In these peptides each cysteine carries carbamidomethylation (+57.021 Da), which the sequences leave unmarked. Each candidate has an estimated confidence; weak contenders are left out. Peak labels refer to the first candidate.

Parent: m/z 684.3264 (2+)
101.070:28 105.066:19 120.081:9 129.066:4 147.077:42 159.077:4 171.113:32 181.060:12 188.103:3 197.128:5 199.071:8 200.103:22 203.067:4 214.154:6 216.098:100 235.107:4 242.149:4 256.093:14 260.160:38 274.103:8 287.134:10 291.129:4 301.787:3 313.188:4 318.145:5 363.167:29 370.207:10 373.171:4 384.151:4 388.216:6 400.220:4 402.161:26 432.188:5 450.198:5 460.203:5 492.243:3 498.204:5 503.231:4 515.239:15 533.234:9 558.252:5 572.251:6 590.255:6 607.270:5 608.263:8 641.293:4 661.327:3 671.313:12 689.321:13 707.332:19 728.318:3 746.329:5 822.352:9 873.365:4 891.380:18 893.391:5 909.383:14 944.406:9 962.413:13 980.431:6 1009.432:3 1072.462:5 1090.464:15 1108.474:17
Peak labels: 101.07 -> imm Q; 120.08 -> imm F; 129.07 -> y2-H2O; 147.08 -> y2; 159.08 -> internal TG; 171.11 -> internal IG; 188.10 -> a2; 199.07 -> b2-NH3; 200.10 -> internal AQ; 203.07 -> internal DS; 216.10 -> b2; 235.11 -> internal FS; 242.15 -> y3-H2O; 256.09 -> internal DSA-H2O; 260.16 -> y3; 274.10 -> internal DSA; 287.13 -> internal SAQ; 313.19 -> internal AQI; 363.17 -> b3; 370.21 -> y4-H2O; 373.17 -> internal TGVD; 388.22 -> y4; 400.22 -> internal SAQI; 402.16 -> internal DSAQ; 432.19 -> b4-H2O; 450.20 -> b4; 533.23 -> b5-H2O; 590.26 -> b6-H2O; 608.26 -> b6; 661.33 -> y7; 689.32 -> b7-H2O; 707.33 -> b7; 822.35 -> b8; 891.38 -> b9-H2O; 909.38 -> b9; 962.41 -> b10-H2O; 980.43 -> b10; 1090.46 -> b11-H2O; 1108.47 -> b11
ID: SQFSTGVDSAQIGA [99%]
Molecular formula: C57H90N16O23; Precursor mass error: +1.3 ppm; Explained intensity: 78%; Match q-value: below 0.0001; Protein match: NmrA-like domain-containing protein (SMACR_07756, A0A8S8ZQV8); Location: 321-334; Protein's organism: Sordaria macrospora; Precursor neutral mass: 1366.638 Da

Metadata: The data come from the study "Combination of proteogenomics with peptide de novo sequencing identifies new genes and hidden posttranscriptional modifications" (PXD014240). Sample species: Sordaria macrospora. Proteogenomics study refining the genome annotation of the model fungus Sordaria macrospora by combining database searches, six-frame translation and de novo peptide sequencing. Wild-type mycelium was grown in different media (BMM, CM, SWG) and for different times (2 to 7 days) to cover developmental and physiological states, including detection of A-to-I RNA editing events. Sample details: strain: R19027 (wild type); genotype: wild type; genome: PRJNA391581; material: mycelium; time: 7 days; medium: BMM liquid medium; method: trypsin digestion, pH 8. Proteolytic enzyme: trypsin.